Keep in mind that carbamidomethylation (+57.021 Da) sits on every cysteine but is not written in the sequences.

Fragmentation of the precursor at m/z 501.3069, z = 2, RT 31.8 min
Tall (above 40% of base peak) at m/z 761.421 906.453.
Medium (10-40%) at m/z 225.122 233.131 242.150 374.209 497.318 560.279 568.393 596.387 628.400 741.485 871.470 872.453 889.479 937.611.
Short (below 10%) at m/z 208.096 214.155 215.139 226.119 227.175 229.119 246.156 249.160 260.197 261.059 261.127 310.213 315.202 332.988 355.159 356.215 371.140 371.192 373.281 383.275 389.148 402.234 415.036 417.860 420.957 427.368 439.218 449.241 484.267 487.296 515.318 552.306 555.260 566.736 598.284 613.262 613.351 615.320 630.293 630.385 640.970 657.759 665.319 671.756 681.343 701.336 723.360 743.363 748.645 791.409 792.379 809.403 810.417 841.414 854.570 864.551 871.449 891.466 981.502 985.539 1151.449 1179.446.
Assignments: {"a2": 233.131, "y5-H2O++": 249.160, "b2": 261.127, "b3-CH4SO": 310.213, "y3": 315.202, "b3": 374.209, "y4": 402.234, "b4": 487.296, "y5": 515.318, "y6": 628.400, "y7": 741.485, "y8": 854.570}
Proposed sequence: M[+15.9949]LILISPAK
Est. probability: 99%
Other contenders: -
PTMs: oxidation on M1
Formula: C46H84N10O12S
Calculated mass: 1000.5991 Da
Matched intensity: 14%

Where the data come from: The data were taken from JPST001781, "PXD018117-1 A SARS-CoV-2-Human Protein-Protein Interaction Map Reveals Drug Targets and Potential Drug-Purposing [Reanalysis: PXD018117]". Digestion: trypsin. The measurements were made on Q Exactive Plus.